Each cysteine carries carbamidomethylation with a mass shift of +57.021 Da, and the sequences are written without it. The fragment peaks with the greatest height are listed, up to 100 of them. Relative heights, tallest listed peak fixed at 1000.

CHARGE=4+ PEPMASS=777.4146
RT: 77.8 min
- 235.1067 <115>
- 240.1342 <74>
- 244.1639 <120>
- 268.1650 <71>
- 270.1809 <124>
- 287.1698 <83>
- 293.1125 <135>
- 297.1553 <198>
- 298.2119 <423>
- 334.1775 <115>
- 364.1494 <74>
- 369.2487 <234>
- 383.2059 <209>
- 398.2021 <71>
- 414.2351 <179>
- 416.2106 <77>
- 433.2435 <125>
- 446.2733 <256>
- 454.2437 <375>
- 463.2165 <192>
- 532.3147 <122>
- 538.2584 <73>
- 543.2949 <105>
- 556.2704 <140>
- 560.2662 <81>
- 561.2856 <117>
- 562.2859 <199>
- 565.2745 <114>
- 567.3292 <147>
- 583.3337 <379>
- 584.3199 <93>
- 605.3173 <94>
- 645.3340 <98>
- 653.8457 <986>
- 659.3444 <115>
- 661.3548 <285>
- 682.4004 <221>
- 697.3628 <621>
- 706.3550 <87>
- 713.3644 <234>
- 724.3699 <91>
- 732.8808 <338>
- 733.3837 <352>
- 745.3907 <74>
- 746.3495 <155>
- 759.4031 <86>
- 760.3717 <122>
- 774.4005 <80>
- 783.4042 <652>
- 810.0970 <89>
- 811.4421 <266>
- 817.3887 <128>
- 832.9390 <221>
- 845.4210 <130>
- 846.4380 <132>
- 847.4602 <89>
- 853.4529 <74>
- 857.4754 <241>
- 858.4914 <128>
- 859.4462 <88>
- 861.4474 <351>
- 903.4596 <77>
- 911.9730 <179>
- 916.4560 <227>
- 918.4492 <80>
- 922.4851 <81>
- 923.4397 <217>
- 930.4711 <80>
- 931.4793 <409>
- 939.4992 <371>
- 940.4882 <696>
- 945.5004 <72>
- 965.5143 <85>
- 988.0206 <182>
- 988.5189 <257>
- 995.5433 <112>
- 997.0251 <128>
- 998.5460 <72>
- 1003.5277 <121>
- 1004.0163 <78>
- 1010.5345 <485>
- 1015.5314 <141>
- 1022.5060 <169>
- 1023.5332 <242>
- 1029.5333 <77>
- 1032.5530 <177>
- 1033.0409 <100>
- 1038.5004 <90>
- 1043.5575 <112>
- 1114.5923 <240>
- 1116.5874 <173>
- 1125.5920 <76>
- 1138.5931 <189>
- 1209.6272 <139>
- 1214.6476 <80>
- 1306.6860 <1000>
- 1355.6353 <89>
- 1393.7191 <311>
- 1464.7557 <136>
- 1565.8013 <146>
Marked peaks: {"y4": 446.2733, "y5 +H": 583.3337, "y6 +V": 682.4004, "y7 +E": 811.4421, "y8 +Q": 939.4992, "y9 +A": 1010.5345, "y10 +Q": 1138.5931, "y11 +A": 1209.6272, "y11++": 605.3173, "y12 +P": 1306.6860, "y12++": 653.8457, "y13 +S": 1393.7191, "y13++": 697.3628, "y14 +A": 1464.7557, "y14++": 732.8808, "y15 +T": 1565.8013, "y15++": 783.4042, "y16++ +V": 832.9390, "y17++ +G": 861.4474, "y18++ +T": 911.9730, "y19++ +G": 940.4882, "y20++ +I": 997.0251, "y21++ +A": 1032.5530, "y22++ +W": 1125.5920, "b3 +VVV": 298.2119, "b4 +A": 369.2487, "b5 +Y": 532.3147, "b6 +E": 661.3548, "b8 +PV": 857.4754, "b9 +W": 1043.5575, "b10 +A": 1114.5923, "y10-NH3++": 561.2856, "y12-NH3++": 645.3340, "y14-NH3++": 724.3699, "y15-H2O++": 774.4005, "y18-NH3++": 903.4596, "y19-H2O++": 931.4793, "y20-H2O++": 988.0206, "y20-NH3++": 988.5189, "y21-H2O++": 1023.5332, "y22-H2O++": 1116.5874, "y24-H2O++": 1214.6476, "int. AY": 235.1067, "int. VVA": 270.1809, "int. YE": 293.1125, "int. PAQ": 297.1553, "int. VAY": 334.1775, "int. AYE": 364.1494, "int. PVW": 383.2059, "int. VVAY": 433.2435, "int. PVWA": 454.2437, "int. VAYE": 463.2165, "int. PVWAI": 567.3292, "y14++ iso1": 733.3837}
Best candidate: VVVAYEPVWAIGTGVTASPAQAQEVHSAIR
Certainty: 99%
Not ruled out: none
Formula: C140H220N38O42; Intensity explained: 73%; Backbone bonds with an ion: 23 of 29; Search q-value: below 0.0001; Protein match: Triosephosphate isomerase (TPI, D7G091); Location: 167-196; Observed mass: 3105.629 Da

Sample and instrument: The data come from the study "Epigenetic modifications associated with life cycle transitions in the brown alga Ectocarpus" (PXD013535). Organism(s): Ectocarpus siliculosus. Sample conditions: strain: Ec32; material: histones from isolated nuclei; extract: acid-extracted histones, SDS-PAGE gel band, protease digest. Enzyme used for proteolysis: trypsin. Fragmentation: HCD; instrument: Q Exactive HF-X.